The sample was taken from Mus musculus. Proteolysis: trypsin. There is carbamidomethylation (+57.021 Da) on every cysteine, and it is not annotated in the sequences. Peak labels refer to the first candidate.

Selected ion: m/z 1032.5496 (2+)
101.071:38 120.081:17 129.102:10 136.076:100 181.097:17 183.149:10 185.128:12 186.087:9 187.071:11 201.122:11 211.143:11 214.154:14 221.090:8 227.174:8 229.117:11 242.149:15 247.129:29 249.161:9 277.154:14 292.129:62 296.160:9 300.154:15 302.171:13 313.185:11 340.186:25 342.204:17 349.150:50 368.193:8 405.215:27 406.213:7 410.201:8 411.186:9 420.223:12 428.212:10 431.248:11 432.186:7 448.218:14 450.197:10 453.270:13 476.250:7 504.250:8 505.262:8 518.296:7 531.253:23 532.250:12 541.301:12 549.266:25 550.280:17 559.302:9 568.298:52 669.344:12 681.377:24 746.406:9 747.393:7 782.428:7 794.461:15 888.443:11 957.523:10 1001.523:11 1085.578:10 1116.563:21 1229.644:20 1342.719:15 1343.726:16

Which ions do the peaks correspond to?
- 247.129: y2
- 431.248: y4
- 559.302: y5
- 221.090: b2
- 349.150: b3
- 448.218: b4
- 549.266: b5
- 888.443: b8
- 1001.523: b9
- 1116.563: b10
- 1229.644: b11
- 1342.719: b12
- 229.117: y2-18
- 300.154: y3-18
- 541.301: y5-18
- 531.253: b5-18
- 532.250: b5-17
- 420.223: a4
- 313.185: int. QLA
- 340.186: int. PLE
- 342.204: int. IDI
- 405.215: int. LYQ
- 428.212: int. QLAD
- 453.270: int. PLEI
- 476.250: int. YQLA
- 505.262: int. DILY
- 518.296: int. ILYQ
- 568.298: int. PLEID
- 681.377: int. PLEIDI
- 101.071: imm(Q)
- 136.076: imm(Y)
- 1343.726: b12 13C

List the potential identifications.
YGQVTPLEIDILYQLADL
Chance of being right: 99%